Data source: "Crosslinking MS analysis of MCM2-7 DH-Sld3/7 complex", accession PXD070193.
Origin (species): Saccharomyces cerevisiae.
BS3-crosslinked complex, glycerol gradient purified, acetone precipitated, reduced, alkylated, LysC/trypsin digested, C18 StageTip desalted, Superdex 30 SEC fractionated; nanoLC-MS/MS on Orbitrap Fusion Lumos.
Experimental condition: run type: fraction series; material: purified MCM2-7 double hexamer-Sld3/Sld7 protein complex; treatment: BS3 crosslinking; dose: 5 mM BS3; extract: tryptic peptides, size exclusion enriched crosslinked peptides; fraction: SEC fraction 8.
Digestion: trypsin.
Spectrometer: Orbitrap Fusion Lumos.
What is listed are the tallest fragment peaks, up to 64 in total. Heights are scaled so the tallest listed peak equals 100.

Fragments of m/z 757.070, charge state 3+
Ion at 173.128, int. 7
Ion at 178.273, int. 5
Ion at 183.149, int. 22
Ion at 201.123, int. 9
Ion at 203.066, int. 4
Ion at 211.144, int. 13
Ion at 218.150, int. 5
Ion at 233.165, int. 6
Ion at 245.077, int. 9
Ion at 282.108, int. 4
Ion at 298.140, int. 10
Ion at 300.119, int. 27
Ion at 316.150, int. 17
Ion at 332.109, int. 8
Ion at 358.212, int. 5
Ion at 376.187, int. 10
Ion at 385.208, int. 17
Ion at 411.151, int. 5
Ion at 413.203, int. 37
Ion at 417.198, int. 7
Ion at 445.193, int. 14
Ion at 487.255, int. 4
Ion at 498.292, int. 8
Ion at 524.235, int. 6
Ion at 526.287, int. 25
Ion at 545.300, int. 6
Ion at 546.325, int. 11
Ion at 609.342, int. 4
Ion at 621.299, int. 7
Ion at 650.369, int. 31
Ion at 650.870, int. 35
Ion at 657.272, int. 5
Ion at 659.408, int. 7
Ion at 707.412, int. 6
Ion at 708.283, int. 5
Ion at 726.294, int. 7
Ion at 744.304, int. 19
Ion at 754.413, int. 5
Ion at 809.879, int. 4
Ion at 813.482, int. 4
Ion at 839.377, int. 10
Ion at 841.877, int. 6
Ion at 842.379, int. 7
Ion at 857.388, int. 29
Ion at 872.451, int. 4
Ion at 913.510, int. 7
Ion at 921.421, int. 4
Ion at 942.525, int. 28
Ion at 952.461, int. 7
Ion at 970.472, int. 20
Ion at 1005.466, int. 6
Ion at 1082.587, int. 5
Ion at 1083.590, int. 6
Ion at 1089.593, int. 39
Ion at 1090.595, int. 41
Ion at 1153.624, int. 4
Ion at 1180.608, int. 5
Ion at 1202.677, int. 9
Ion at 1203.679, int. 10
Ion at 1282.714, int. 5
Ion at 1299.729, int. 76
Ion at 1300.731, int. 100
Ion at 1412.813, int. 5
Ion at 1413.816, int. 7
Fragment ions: y2 (218.150); y5 (546.325); y6 (659.408); y8 (813.482); y9 (942.525); y10 (1089.593); y10++ (545.300); y11 (1202.677); y12 (1299.729); y12++ (650.369); y13 (1412.813); b2 (201.123); b3 (316.150); b4 (445.193); b7 (744.304); b8 (857.388); b9 (970.472); b11 (1180.608); y12-NH3 (1282.714); b3-H2O (298.140); b5-H2O (524.235); b7-H2O (726.294); b8-H2O (839.377); b9-H2O (952.461); a2 (173.128); a4 (417.198); int. IP-CO (183.149); int. SD (203.066); int. IP (211.144); int. DE (245.077); int. PSD-H2O (282.108); int. PSD (300.119); int. SDE (332.109); int. PLF (358.212); int. PSDI (413.203); int. PLFE (487.255); int. PSDII (526.287); y12++ 13C (650.870); y10 13C (1090.595); y11 13C (1203.679); y12 13C (1300.731); y13 13C (1413.816)
Putative IDs: {"LSDEPSDIIPLFET[-18.0106]AITQVAK": "80%", "LSDEPSDIIPLFE[-18.0106]TAITQVAK": "5%", "other": "15%"}
The peaks do not settle the modification site.
Taxon: Saccharomyces cerevisiae | Precursor neutral mass: 2268.188 Da